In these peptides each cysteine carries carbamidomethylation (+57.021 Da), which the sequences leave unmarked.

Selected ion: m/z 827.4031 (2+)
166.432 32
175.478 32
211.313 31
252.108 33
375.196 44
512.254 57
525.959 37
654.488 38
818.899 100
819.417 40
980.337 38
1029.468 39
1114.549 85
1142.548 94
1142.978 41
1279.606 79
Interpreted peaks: y3 +NNK = 375.196; y4 +H = 512.254; b8 = 1029.468; b9 +I = 1142.548; b10 +H = 1279.606; a9 = 1114.549; prec-NH3++ = 818.899; int. HN = 252.108
Sequence: RQGCHQYVIHNNK (confidence 90%)
Modifications: only the fixed ones | Calculated mass: 1652.7954 Da | Explained intensity: 65% | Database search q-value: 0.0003 | Taxon: Homo sapiens | Stretches of unproven order: R1-V8, N11-K13

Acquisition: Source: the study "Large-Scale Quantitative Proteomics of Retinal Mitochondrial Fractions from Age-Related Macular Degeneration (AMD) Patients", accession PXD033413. Taxonomy: Homo sapiens. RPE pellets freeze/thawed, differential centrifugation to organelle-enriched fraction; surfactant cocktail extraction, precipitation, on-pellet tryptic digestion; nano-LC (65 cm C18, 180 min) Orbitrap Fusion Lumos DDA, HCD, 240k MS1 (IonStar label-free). Sample details: material: retinal pigment epithelium, organelle-enriched fraction; clinical group: no AMD (Minnesota Grading System stage 1). The digesting enzyme was trypsin. MS instrument: Orbitrap Fusion Lumos.